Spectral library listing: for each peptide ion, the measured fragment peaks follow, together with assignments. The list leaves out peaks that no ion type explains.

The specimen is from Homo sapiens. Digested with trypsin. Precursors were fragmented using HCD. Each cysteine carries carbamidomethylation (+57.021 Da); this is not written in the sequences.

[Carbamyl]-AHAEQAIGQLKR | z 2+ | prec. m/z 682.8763
101.071 11 imm Q
110.072 100 imm H
175.119 54 y1
181.109 18 int. HA-28
209.104 63 int. HA
224.115 11 a2
242.149 9 int. QL
252.109 100 b2
295.151 8 a3
323.146 40 b3
452.190 23 b4
557.318 8 y10^2+
580.247 15 b5
601.380 43 y5
617.338 11 y11-17^2+
625.852 80 y11^2+
651.283 19 b6
674.357 36 p-17^2+
714.463 32 y6
785.500 42 y7
913.559 48 y8
1025.583 10 y9-17
1042.602 77 y9
1096.605 11 y10-17
1113.639 96 y10
Confidence: almost certain

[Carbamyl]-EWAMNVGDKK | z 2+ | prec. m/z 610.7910
102.055 23 imm E
104.053 5 imm M
129.102 39 y1-18
130.086 12 y1-17
145.061 20 a1
147.113 24 y1
159.092 100 imm W
173.056 29 b1
186.123 16 int. NV-28
214.119 11 int. NV
230.129 7 int. WA-28
246.090 5 int. MN
258.124 8 int. WA
275.208 33 y2
317.128 7 int. AMN
359.135 38 b2
390.238 6 y3
430.172 24 b3
431.727 5 y8^2+
447.257 19 y4
516.251 9 y9-17^2+
524.766 16 y9^2+
546.326 13 y5
602.277 8 p-17^2+
643.343 6 y6-17
660.368 33 y6
774.388 6 y7-17
791.409 51 y7
862.445 61 y8
1048.524 19 y9
Confidence: almost certain

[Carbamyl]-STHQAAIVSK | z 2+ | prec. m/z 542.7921
101.108 5 imm K
110.071 56 imm H
129.102 56 y1-18
130.086 31 y1-17
147.113 44 y1
187.108 3 int. VS
211.118 5 int. TH-28
214.082 5 b2-18
216.134 27 y2-18
217.119 4 y2-17
234.145 100 y2
239.114 9 int. TH
256.165 3 int. AAI
266.125 12 int. HQ
271.140 5 int. QAA
315.201 2 y3-18
333.213 30 y3
341.155 9 a3
351.141 5 b3-18
369.151 21 b3
384.224 5 int. QAAI
427.247 51 y8^2+
446.297 8 y4
477.771 17 y9^2+
480.182 3 b4-17
497.209 25 b4
517.336 9 y5
534.276 13 p-17^2+
568.247 32 b5
588.371 29 y6
622.255 7 b6-17
639.283 75 b6
699.404 17 y7-17
716.429 35 y7
724.370 7 a7
735.340 3 b7-17
752.367 45 b7
851.432 12 b8
853.484 13 y8
Confidence: almost certain

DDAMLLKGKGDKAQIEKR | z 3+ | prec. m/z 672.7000
101.071 9 imm Q
102.055 9 imm E
158.092 10 y1-17
175.119 100 y1
200.139 8 int. KA
231.062 29 b2
242.186 13 int. LK
302.099 53 b3
303.214 43 y2
372.722 5 y6^2+
432.256 9 y3
433.140 24 b4
436.771 22 y7^2+
522.794 11 y9^2+
545.340 13 y4
546.224 22 b5
572.337 13 y15^3+
596.018 58 y16^3+
615.352 48 y11^2+
634.357 12 y17^3+
636.837 16 b12^2+
663.353 20 b13-18^2+
663.846 12 b13-17^2+
679.399 41 y12^2+
735.943 46 y13^2+
744.439 20 y6
792.485 51 y14^2+
857.446 19 b16^2+
858.013 22 y15^2+
893.517 11 y16^2+
1454.721 5 b14-17
Confidence: almost certain